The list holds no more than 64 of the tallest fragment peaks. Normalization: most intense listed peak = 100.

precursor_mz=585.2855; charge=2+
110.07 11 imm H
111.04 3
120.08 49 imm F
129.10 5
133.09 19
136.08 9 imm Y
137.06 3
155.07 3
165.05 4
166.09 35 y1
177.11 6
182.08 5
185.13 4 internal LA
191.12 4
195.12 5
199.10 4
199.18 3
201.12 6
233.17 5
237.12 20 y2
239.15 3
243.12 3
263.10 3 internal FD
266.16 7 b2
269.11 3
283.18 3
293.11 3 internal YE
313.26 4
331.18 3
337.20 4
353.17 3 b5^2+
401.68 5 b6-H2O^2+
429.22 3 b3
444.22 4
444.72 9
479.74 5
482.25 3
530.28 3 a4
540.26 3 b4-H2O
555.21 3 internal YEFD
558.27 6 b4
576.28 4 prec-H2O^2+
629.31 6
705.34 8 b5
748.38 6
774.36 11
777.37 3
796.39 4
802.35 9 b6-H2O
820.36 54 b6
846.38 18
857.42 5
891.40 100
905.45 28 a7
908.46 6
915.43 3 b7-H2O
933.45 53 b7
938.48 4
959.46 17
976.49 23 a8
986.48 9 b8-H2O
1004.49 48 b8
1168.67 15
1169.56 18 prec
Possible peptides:
1) HKYEFDLAF | confident, 99%
Modified residues: none
Calculated mass: 1168.5553 Da
Mass error: +1.0 ppm
Share of listed intensity explained: 58%
Cleavages seen: 7 of 8
Protein's organism: Homo sapiens
Observed mass: 1168.556 Da
Order not shown by the fragments: H1-K2

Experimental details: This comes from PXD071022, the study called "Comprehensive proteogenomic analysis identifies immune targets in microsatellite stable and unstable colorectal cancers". The biological source of the sample is Homo sapiens. Conditions of this sample: material: primary tumor tissue (colon); clinical group: colorectal adenocarcinoma; extract: HLA class I peptides (W6/32 immunoprecipitation). Digestion protocol: none (no protease). Mass spectrometer: Orbitrap Ascend.